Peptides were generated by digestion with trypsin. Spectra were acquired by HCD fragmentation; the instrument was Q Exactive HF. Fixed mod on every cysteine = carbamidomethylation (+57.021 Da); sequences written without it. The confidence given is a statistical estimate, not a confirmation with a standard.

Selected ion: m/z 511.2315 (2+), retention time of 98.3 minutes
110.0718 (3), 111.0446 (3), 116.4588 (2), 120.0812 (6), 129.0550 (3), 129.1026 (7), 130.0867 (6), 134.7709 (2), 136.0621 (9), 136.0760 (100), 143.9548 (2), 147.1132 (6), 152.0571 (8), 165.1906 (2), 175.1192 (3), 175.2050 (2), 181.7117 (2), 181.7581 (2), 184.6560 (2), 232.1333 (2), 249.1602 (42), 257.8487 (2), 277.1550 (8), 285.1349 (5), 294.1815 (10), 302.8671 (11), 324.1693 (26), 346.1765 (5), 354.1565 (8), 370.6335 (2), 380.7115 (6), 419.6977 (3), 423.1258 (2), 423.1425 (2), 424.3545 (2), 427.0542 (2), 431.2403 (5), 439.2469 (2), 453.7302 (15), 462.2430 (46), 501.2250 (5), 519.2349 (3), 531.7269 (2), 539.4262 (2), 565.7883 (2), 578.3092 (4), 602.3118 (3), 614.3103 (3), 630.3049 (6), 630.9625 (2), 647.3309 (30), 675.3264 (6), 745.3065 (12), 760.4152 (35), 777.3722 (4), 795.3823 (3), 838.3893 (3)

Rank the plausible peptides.
YLS(ph)FHFK
Certainty: confident, 99%
Other candidates: none close

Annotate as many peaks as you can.
147.1132 → y1+
294.1815 → y2+
431.2403 → y3+
578.3092 → y4+
745.3065 → y5+
277.1550 → b2+
129.1026 → y1-H2O+
130.0867 → y1-NH3+
647.3309 → y5-H3PO4+
324.1693 → y5-H3PO4++
760.4152 → y6-H3PO4+
380.7115 → y6-H3PO4++
346.1765 → b3-H3PO4+
630.3049 → b5-H3PO4+
777.3722 → b6-H3PO4+
249.1602 → a2+
462.2430 → prec-H3PO4++
285.1349 → int. FH
110.0718 → imm(H)
120.0812 → imm(F)
136.0760 → imm(Y)

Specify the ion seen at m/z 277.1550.
The signal at m/z 277.1550 corresponds to b2+, namely the first 2 residues (YL), charge 1+.